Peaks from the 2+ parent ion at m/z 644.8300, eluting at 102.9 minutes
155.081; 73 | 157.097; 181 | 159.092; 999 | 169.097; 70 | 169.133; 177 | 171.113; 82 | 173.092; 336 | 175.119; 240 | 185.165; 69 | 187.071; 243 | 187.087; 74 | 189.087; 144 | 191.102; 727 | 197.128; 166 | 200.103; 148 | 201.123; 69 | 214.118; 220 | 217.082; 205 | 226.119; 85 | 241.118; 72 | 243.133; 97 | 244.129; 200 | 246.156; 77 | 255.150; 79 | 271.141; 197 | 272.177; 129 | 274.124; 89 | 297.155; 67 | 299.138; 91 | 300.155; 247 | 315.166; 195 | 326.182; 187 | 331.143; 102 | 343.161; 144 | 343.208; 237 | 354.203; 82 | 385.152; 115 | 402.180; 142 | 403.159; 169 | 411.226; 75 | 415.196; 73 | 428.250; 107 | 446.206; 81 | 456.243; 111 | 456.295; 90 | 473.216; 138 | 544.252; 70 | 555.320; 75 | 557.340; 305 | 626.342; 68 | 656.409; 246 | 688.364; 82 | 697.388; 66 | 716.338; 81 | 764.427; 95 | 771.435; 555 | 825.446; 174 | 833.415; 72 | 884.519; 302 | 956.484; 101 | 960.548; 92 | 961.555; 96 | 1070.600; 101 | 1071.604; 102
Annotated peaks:
191.102 y2+
833.415 y9+
157.097 b2+
214.118 b3+
343.161 b4+
456.243 b5+
697.388 b8+
825.446 b9+
956.484 b10+
173.092 y2-H2O+
244.129 y3-H2O+
315.166 y4-H2O+
446.206 y5-H2O+
716.338 y8-H2O+
428.250 a5+
271.141 int AAQ
274.124 int MAA
300.155 int GEL
331.143 int AQM
402.180 int AAQM
Candidates, best first:
* GVGELVAAQMAATA 99%
Elemental formula: C54H93N15O19S
Precursor error: -3.0 ppm
Backbone bonds with an ion: 8 of 13
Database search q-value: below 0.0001
Precursor neutral mass: 1287.645 Da
Order not fixed by the main ion series: G1-V2, V6-A8, T13-A14
Probable co-eluting peptide: SEWLDVTLPAR/2 at m/z 643.84, with y1+ 175.119, b2+ 217.082, y2+ 246.156, y3+ 343.208, b3+ 403.159, y4+ 456.295, y5+ 557.340, y6+ 656.409, y7+ 771.435, y8+ 884.519, y9+ 1070.600

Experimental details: Organisms in this study: Alteromonas macleodii and Ruegeria pomeroyi DSS-3. Sample details: strain: DSS-3; material: cells; medium: glucose + acetate. For digestion, trypsin was used. Instrument for these spectra: Orbitrap Fusion.